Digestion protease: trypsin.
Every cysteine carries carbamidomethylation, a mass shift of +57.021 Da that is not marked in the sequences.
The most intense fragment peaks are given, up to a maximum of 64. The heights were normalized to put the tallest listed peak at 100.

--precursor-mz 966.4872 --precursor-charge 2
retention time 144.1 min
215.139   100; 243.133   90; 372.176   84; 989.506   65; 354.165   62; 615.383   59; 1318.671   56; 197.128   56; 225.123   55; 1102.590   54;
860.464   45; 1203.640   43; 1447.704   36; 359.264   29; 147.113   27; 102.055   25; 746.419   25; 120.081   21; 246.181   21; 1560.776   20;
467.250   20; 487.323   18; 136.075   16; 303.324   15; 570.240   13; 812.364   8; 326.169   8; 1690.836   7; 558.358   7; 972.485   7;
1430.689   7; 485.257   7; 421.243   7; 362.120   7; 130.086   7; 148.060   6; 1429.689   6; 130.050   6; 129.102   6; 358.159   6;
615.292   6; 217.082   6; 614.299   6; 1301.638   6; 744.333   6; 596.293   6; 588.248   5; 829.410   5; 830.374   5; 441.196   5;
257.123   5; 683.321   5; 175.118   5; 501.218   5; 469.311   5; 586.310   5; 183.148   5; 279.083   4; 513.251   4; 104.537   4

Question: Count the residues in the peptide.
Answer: A total of 17 residues.

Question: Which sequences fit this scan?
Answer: EIELEDTLENMGAQLVK [0.99]

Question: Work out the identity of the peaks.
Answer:
- a1, 102.055
- y1-H2O, 129.102
- y1-NH3, 130.086
- y1, 147.113
- a2, 215.139
- internal DT, 217.082
- b2-H2O, 225.123
- b2, 243.133
- y2, 246.181
- internal GAQ, 257.123
- b3-H2O, 354.165
- internal LED, 358.159
- y3, 359.264
- b3, 372.176
- b4-H2O, 467.250
- y4-H2O, 469.311
- b4, 485.257
- y4, 487.323
- y5, 558.358
- a5, 586.310
- b5-H2O, 596.293
- b5, 614.299
- y6, 615.383
- y7, 746.419
- b7-H2O, 812.364
- b7, 830.374
- y8, 860.464
- y9-NH3, 972.485
- y9, 989.506
- y10, 1102.590
- y11, 1203.640
- y12-NH3, 1301.638
- y12, 1318.671
- y13-H2O, 1429.689
- y13-NH3, 1430.689
- y13, 1447.704
- y14, 1560.776

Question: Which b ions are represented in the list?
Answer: b2, b3, b4, b5 and b7.

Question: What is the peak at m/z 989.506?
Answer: The identity of the m/z 989.506 peak is y9: the last 9 residues (ENMGAQLVK), charge 1+.

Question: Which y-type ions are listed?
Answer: y1, y2, y3, y4, y5, y6, y7, y8, y9, y10, y11, y12, y13 and y14.